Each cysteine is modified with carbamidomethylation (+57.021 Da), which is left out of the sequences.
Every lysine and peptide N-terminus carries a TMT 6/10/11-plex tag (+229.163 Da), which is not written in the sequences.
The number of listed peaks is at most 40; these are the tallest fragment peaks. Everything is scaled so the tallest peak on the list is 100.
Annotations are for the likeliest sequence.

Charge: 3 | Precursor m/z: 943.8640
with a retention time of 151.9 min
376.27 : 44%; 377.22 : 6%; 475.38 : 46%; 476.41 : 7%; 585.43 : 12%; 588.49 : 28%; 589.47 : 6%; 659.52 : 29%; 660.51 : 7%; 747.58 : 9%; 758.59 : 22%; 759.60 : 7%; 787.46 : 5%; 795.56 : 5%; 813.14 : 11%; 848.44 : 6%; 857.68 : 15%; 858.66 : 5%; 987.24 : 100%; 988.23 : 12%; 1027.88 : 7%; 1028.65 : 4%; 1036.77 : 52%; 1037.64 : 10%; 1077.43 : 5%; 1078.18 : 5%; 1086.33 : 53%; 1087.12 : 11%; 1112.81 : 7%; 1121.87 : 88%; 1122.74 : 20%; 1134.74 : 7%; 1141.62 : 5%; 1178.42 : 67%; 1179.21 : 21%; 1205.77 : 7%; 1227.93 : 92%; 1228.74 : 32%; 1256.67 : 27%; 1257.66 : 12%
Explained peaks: y1+ = 376.27, y2+ = 475.38, y3+ = 588.49, y4+ = 659.52, y5+ = 758.59, y6+ = 857.68, y8+ = 1134.74, y9+ = 1205.77, y13++ = 787.46, b3+ = 585.43, b5+ = 795.56, b8+ = 1141.62, b9+ = 1256.67, b13++ = 813.14, b14++ = 848.44, b16++ = 987.24, b17++ = 1036.77, b18++ = 1086.33, b19++ = 1121.87, b20++ = 1178.42, b21++ = 1227.93, b12-H2O++ = 747.58, b19-H2O++ = 1112.81, y1+ isotope = 377.22, y2+ isotope = 476.41, y3+ isotope = 589.47, y4+ isotope = 660.51, y5+ isotope = 759.60, y6+ isotope = 858.66, b9+ isotope = 1257.66
Leading candidate: LLEPICDADPSALANYVVALVK
Estimated probability: 0.99
Modified residues: only the fixed ones
Elemental formula: C123[13C]8H215N27[15N]2O37S
Explained intensity: 86%
Source protein: RNA-binding protein 27 (RBM27, Q9P2N5)
Residues: 16-37
Taxon: Homo sapiens
Precursor neutral mass: 2828.570 Da
Order not shown by the fragments: L1-E3, P4-I5, C6-A8, P10-L13, N15-Y16

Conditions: The specimen is from Homo sapiens. Cleavage enzyme: trypsin. MS instrument: Orbitrap Fusion | fragmentation: CID. Fragment masses are of low resolution, good to about 0.5 m/z.